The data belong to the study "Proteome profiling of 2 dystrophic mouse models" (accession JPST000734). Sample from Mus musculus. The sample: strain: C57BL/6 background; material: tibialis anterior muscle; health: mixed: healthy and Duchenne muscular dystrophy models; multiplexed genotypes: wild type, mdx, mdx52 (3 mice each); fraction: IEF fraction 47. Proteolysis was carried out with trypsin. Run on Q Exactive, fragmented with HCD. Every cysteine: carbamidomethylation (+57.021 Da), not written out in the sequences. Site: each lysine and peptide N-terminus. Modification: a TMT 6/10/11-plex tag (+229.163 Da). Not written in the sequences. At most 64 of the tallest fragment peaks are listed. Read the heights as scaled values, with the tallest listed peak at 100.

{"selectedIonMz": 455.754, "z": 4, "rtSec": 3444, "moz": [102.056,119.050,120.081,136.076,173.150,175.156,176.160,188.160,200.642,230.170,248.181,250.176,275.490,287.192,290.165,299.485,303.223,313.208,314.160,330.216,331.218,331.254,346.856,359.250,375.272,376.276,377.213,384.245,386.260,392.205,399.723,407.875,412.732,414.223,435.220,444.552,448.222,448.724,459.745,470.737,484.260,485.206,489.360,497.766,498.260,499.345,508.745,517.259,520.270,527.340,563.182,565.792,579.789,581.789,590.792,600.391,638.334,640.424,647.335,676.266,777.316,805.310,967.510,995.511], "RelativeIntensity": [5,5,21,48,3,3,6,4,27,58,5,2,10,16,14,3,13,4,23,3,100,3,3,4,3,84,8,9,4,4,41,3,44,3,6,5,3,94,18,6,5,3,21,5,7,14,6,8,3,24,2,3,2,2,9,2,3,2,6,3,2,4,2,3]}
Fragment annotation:
- 120.081: imm F
- 136.076: imm Y
- 230.170: cleaved tag
- 303.223: a1
- 331.218: b1
- 359.250: y1-NH3
- 376.276: y1
- 459.745: y5 2+
- 489.360: y2
- 499.345: a3
- 508.745: y6-NH3 2+
- 517.259: y6 2+
- 527.340: b3
- 581.789: y7-H2O 2+
- 590.792: y7 2+
- 638.334: y3-H2O
- 640.424: b4
- 647.335: y8 2+
Sequence: TPVLFDVYEIK + a calcium ion in place of two protons (+37.947 Da) (site open), 0.90
Protein: Annexin A11 (Anxa11, P97384)
Location: 270-280
Species: Mus musculus
Observed mass: 1818.987 Da